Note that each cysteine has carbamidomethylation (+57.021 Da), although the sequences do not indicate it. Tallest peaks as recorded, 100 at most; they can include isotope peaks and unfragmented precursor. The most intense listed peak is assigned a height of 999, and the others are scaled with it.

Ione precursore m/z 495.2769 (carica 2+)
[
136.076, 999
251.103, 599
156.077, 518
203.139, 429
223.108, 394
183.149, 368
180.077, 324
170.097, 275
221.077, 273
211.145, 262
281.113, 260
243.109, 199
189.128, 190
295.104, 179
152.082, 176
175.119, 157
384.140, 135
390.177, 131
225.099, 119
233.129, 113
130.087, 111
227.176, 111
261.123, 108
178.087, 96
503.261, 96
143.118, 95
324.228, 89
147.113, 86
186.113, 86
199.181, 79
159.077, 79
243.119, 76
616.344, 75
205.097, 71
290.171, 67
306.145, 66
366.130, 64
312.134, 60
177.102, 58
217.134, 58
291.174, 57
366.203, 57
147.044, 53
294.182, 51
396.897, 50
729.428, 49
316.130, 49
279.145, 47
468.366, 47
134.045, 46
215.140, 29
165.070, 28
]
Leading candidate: YPLIIFSH
Match confidence: confident, 99%
Not ruled out: none found
Modified residues: none
Formula: C50H72N10O11
Theoretical neutral mass: 988.5382 Da
Precursor mass error: +1.1 ppm
Matched intensity: 30%
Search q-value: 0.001
Specificity: one end was not made by the enzyme
Order taken from the database: Y1-P2
Identified fragments: 156.077 [y(1)] | 243.109 [y(2)] | 390.177 [y(3)] | 503.261 [y(4)] | 616.344 [y(5)] | 729.428 [y(6)] | 261.123 [b(2)] | 225.099 [y(2)-H2O] | 233.129 [a(2)] | 324.228 [int. PLI] | 136.076 [Y immonium]

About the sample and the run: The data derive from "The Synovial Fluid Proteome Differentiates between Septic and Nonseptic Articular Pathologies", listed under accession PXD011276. Organism(s): Equus caballus. Sample details: material: synovial fluid; health: osteochondrosis; extract: ProteoMiner low-abundance protein enrichment, on-bead tryptic digest. Proteolysis was carried out with trypsin. Mass spectrometer: Q Exactive.